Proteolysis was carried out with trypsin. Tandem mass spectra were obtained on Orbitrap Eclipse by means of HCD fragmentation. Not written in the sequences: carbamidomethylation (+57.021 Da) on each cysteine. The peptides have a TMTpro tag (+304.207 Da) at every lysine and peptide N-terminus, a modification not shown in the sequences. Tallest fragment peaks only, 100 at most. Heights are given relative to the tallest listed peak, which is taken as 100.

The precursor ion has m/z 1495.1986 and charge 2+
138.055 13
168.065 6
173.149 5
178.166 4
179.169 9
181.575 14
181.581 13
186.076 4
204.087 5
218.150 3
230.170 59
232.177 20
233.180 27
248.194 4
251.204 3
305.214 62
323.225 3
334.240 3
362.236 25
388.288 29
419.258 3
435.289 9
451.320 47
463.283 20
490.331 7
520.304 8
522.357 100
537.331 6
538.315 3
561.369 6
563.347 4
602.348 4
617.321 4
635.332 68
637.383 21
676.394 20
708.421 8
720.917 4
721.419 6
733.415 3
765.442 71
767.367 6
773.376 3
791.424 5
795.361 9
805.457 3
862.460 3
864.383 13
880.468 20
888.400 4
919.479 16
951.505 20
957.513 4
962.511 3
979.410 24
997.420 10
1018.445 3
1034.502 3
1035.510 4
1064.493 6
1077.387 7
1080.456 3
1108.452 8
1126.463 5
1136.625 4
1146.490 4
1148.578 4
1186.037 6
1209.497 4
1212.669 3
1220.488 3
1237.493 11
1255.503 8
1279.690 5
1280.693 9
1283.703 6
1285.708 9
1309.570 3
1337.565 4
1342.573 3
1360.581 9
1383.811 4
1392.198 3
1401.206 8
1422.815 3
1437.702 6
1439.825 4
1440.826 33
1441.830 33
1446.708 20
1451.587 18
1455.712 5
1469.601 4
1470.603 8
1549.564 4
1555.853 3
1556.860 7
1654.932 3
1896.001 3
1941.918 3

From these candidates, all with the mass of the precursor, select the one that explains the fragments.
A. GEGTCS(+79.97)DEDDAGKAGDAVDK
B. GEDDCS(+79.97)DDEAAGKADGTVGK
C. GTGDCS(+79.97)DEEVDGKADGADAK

C
Per candidate, the matched b and y ions number 3 for A, 2 for B and 18 for C.

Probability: 0.99
Peak identities: y1 = 451.32; y2 = 522.36; y3 = 637.38; y4 = 708.42; y5 = 765.44; y6 = 880.47; y7 = 951.51; y8 = 1383.81; y9 = 1440.83; y10 = 1555.85; y11 = 1654.93; b1 = 362.24; b2 = 463.28; b3 = 520.30; b4 = 635.33; b5 = 795.36; b7 = 1077.39; b11 = 1549.56; y6-H2O = 862.46; y9-H2O = 1422.82; b4-H2O = 617.32; b6-H3PO4 = 864.38; b7-H3PO4 = 979.41; b8-H3PO4 = 1108.45; b9-H3PO4 = 1237.49; b11-H3PO4 = 1451.59; a1 = 334.24; a2 = 435.29; a5 = 767.37; int. GK = 490.33; int. GKA = 561.37; int. DGKA = 676.39; intact tag = 305.21; y9 isotope = 1441.83